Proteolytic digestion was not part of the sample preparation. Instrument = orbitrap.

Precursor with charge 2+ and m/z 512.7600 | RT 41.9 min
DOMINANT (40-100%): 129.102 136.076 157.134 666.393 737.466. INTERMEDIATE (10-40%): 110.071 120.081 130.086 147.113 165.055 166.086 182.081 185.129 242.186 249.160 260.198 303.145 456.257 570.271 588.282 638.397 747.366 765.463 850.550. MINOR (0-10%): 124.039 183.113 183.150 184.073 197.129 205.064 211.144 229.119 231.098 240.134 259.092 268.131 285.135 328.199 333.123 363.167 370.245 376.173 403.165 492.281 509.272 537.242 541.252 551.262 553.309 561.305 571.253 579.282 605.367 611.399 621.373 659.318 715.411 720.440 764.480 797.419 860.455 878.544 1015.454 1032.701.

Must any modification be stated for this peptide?
No reportable modification.

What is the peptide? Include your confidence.
ALCDIKQAY (confidence 0.95)

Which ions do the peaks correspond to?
[(136.076, "imm. Y"), (157.134, "a2"), (182.081, "y1"), (185.129, "b2"), (328.199, "KQA internal"), (363.167, "y3-H2O"), (370.245, "IKQ internal"), (403.165, "b4"), (509.272, "y4")]

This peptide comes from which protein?
Proteasome subunit alpha type-4 (PSMA4, P25789), residues 113 to 121.